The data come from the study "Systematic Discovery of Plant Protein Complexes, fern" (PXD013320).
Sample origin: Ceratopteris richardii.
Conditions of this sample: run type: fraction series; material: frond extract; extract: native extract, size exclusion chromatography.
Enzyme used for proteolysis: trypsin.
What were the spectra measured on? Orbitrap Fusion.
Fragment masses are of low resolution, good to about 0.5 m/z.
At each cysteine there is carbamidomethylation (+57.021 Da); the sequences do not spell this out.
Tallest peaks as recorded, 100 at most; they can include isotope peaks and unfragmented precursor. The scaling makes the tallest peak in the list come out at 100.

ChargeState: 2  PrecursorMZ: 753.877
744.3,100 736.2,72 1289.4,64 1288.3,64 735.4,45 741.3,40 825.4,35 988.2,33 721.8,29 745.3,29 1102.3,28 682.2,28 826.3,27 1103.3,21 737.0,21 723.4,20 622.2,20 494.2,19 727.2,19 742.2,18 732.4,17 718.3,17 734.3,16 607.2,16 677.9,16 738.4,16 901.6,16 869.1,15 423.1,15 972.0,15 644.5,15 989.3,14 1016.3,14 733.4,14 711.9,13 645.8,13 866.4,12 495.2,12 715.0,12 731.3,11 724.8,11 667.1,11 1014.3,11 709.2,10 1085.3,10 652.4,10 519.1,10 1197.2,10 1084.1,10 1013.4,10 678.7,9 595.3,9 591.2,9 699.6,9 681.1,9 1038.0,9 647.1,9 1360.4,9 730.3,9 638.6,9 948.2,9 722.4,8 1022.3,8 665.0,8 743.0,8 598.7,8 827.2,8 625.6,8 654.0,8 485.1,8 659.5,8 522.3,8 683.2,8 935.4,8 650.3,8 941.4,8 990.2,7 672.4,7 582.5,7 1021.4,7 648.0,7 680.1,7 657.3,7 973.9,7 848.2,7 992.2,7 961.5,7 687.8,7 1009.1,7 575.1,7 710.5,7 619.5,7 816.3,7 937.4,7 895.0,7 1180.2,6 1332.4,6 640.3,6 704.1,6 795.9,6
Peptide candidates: {"AM[Oxidation]WNYAFLALYK": "99%"}
Molecular formula: C74H103N15O17S
Intensity explained: 29%
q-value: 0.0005
Protein: glucose-6-phosphate 1-epimerase (KP509_06G039000, A0A8T2UM50)
Residues the ladder does not order: A6-F7
Assignments:
- 1289.4: y10 isotope
- 1288.3: y10
- 825.4: y7
- 988.2: y8
- 1102.3: y9
- 682.2: b5
- 1103.3: y9 isotope
- 494.2: y4
- 718.3: y11++
- 607.2: y5
- 423.1: y3
- 989.3: y8 isotope
- 519.1: b4
- 1197.2: b10
- 1084.1: b9
- 1013.4: b8
- 1360.4: b11
- 665.0: b5-NH3
- 654.0: a5
- 683.2: b5 isotope
- 1332.4: a11